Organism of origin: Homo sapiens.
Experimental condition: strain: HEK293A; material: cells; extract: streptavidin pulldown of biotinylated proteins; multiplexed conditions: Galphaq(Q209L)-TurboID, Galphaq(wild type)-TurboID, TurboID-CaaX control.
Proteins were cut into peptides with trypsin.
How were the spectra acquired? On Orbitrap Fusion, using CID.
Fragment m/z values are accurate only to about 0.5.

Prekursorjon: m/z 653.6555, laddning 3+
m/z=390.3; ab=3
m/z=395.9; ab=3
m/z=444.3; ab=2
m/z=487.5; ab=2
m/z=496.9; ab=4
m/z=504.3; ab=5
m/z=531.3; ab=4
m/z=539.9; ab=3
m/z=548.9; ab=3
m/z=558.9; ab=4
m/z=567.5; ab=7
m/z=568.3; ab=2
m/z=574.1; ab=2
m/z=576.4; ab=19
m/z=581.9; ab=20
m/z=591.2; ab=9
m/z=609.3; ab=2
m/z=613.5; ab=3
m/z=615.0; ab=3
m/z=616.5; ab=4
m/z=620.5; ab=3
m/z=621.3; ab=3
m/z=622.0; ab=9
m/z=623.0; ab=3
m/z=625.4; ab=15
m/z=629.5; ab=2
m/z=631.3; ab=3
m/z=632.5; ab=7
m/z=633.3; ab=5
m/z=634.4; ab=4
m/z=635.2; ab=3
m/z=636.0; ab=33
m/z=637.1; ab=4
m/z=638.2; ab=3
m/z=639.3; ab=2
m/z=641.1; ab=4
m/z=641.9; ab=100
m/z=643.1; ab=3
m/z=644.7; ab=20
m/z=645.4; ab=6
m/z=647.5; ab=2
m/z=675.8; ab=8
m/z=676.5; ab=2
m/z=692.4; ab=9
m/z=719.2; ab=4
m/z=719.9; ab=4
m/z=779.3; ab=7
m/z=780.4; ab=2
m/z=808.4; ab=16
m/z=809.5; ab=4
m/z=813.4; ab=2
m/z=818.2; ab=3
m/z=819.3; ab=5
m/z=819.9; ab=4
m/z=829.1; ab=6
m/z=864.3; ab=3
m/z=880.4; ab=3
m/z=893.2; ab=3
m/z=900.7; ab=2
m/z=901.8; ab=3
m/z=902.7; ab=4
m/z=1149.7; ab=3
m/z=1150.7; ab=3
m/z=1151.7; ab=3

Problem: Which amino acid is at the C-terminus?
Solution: R = arginine.

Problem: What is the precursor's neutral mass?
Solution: 1957.945 Da, from (m/z − 1.00728) × 3.

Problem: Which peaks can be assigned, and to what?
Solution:
| m/z | ion |
|---|---|
| 504.3 | y4 |
| 576.4 | y11 2+ |
| 581.9 | b9-H2O 2+ |
| 591.2 | y5 |
| 625.4 | b10-H2O 2+ |
| 675.8 | b11-H2O 2+ |
| 692.4 | y6 |
| 779.3 | y7 |
| 780.4 | y7 iso1 |
| 808.4 | b5 |
| 809.5 | b5 iso1 |
| 880.4 | y8 |

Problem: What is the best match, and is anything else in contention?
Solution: [TMTpro]-LTDSSPSSTSTSNSQR
Confidence in the match: confident

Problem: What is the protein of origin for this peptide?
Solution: Centrosome-associated protein 350 (CEP350, Q5VT06), residues 254 to 269.

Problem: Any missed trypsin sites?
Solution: Count: 0.